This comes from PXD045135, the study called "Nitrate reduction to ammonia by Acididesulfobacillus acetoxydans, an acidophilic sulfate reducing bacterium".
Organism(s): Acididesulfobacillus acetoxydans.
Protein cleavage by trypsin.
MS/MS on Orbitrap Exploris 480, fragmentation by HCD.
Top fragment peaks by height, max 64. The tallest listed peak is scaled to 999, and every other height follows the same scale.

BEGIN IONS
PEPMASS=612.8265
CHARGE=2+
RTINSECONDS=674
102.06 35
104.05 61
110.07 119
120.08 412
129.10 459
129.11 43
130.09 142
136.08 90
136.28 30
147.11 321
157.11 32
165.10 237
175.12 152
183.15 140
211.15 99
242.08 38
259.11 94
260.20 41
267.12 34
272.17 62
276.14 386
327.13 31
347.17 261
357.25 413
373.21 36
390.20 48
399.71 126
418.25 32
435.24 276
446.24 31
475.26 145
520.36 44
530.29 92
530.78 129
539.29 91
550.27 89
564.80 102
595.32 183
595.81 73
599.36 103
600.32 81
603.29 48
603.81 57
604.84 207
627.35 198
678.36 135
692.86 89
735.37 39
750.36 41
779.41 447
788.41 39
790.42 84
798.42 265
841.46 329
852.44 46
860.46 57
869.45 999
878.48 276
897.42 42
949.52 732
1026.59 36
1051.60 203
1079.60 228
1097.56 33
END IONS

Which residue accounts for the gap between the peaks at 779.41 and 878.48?
The distance between the peaks is 99.07, which fits the residue mass of valine (V), 99.07.

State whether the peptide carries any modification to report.
No modifications to list.

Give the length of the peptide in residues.
10 amino acid residues.

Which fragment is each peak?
[(175.12, "y1 +R"), (272.17, "y2 +P"), (435.24, "y3 +Y"), (550.27, "y4 +D"), (678.36, "y5 +K"), (779.41, "y6 +T"), (878.48, "y7 +V"), (949.52, "y8 +A"), (475.26, "y8++"), (539.29, "y9++ +Q"), (276.14, "b2 +FQ"), (347.17, "b3 +A"), (446.24, "b4 +V"), (790.42, "b7 +TKD"), (157.11, "y1-H2O"), (860.46, "y7-H2O"), (530.29, "y9-H2O++"), (530.78, "y9-NH3++"), (259.11, "b2-NH3"), (418.25, "a4"), (120.08, "F immonium"), (129.11, "R immonium"), (136.08, "Y immonium")]

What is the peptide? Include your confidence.
FQAVTKDYPR 0.99
Further peaks fit a co-eluting peptide: RILEDNGAPIK (2+, m/z 613.35): y1 147.11, y2 260.20, y3 357.25, y6 599.36, b5 627.35, b7 798.42, b8 869.45, b10 1079.60